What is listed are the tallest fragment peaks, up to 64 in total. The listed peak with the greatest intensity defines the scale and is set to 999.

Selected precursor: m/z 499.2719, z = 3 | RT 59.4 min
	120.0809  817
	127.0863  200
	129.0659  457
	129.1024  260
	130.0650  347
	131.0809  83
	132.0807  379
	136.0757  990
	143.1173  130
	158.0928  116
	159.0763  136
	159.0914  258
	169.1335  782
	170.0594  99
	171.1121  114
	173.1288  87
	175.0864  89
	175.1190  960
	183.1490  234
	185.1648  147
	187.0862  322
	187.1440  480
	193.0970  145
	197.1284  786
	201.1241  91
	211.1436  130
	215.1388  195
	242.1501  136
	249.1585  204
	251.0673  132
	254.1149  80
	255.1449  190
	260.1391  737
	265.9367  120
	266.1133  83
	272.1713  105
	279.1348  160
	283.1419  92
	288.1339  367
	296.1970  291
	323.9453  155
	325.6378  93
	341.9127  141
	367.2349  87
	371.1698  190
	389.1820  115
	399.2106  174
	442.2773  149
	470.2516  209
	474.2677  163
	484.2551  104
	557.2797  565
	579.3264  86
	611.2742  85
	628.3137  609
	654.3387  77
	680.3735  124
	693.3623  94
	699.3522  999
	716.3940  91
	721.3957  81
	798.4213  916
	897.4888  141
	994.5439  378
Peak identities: y1 (175.12), y3 (399.21), y4 (470.25), y5 (557.28), y6 (628.31), y7 (699.35), y8 (798.42), y9 (897.49), y10 (994.54), b2 (288.13), b3 (389.18), y1-NH3 (158.09), b3-H2O (371.17), b4-H2O (484.26), b6-H2O (680.37), a2 (260.14), AS-CO internal (131.08), VA-CO internal (143.12), AS internal (159.08), PV-CO internal (169.13), VA internal (171.11), LP-CO internal (183.15), TL-CO internal (187.14), PV internal (197.13), LP internal (211.14), TL internal (215.14), VAA internal (242.15), PVV internal (296.20), PVVA internal (367.23), W immonium (159.09)
Rank 1: TWTLPVVAASASHR, probability 99%
PTMs: none; Chemical formula: C67H106N20O19; Backbone bonds with an ion: 11 of 13; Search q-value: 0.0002; Source protein: Aminopeptidase (PTSG_02947, F2U3T3); Observed mass: 1494.794 Da; Residues the ladder does not order: T1-W2, S12-H13

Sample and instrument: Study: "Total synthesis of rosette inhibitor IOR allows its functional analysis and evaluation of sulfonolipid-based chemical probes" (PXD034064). Enzyme: trypsin.